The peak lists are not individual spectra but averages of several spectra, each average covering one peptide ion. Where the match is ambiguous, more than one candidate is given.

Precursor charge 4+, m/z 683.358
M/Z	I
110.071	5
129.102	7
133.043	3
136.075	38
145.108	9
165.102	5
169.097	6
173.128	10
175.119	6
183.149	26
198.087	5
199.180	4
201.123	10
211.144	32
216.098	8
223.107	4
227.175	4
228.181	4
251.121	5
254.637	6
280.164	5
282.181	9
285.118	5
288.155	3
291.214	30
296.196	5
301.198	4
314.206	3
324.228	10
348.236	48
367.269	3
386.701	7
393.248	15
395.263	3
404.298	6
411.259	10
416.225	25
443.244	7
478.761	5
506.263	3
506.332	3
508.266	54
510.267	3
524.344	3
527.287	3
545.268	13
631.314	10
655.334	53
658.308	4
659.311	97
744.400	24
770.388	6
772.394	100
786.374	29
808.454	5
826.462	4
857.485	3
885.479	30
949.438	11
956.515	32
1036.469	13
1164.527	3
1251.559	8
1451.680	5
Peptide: (itraq4)-VGDENLIAPLISLSQSYMFC(cam)GK(itraq4)
Reliability: very strong
Other possibilities: none in contention
Modifications: an iTRAQ 4-plex tag on the N-terminus, carbamidomethylation on C20 and an iTRAQ 4-plex tag on K22
Elemental formula: C116[13C]6H196N28[15N]2O36S2
Theoretical neutral mass: 2729.4012 Da
What each peak is:
y1 291.214
y2 348.236
y3 508.266
y3²⁺ 254.637
y4 655.334
y5 786.374
y6 949.438
y7 1036.469
y8 1164.527
y9 1251.559
y11 1451.680
b2 301.198
b3 416.225
b4 545.268
b5 659.311
b6 772.394
b7 885.479
b8 956.515
a5 631.314
a6 744.400
a7 857.485
internal-AP 169.097
internal-IS-CO 173.128
internal-PL-CO 183.149
internal-SQ-H2O 198.087
internal-LI-CO 199.180
internal-IS 201.123
internal-PL 211.144
internal-SQ 216.098
internal-LI 227.175
internal-IAP 282.181
internal-SLS 288.155
internal-LIS-H2O 296.196
internal-LIS 314.206
internal-PLI 324.228
internal-LIAP 395.263
internal-PLIS 411.259
internal-PLISL 524.344
immonium C(cam) 133.043
immonium Y 136.075
whole tag 145.108

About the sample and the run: The sample is from Plasmodium falciparum. Fragmentation type: HCD.